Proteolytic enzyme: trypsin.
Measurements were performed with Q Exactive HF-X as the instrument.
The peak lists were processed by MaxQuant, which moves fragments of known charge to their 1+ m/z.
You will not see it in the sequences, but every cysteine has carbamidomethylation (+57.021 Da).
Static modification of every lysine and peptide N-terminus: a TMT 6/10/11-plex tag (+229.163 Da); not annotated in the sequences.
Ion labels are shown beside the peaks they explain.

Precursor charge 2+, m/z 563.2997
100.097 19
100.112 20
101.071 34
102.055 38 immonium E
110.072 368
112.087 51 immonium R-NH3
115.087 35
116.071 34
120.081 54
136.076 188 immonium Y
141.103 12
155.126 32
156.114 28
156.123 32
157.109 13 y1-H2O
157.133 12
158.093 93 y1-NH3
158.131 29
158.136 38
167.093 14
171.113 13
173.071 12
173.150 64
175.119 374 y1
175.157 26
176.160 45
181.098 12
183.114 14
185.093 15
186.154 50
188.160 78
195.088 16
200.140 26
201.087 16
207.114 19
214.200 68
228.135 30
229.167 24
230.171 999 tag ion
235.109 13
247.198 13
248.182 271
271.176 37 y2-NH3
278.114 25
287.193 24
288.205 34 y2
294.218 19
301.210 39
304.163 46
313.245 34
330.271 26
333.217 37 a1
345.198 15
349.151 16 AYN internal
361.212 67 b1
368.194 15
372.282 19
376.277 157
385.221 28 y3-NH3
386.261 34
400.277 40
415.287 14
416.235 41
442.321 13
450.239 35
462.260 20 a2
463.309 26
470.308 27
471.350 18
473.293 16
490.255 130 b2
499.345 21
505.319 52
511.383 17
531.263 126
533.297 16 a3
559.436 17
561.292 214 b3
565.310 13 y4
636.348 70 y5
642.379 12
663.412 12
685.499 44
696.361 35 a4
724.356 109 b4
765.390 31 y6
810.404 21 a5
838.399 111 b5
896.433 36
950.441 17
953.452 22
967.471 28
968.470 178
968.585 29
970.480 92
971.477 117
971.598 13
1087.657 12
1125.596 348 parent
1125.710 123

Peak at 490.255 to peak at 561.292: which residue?
The separation is 71.037, consistent with alanine (A) at residue mass 71.037.

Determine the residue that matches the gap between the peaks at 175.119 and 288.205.
gap=113.086; residue=leucine or isoleucine (L/I); residue mass=113.084

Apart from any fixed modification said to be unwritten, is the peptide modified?
No reportable modification.

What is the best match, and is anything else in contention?
MEAYNLR
ID confidence: 95%

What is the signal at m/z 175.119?
The annotation at m/z 175.119 is y1, which stands for the last residue (R), charge 1+.

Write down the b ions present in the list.
b1, b2, b3, b4 and b5.

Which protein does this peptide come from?
Centrosomal protein of 290 kDa (CEP290, O15078), residues 1231 to 1237.

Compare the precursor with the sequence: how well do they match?
We calculate m/z 563.2998, so the error is -0.2 ppm.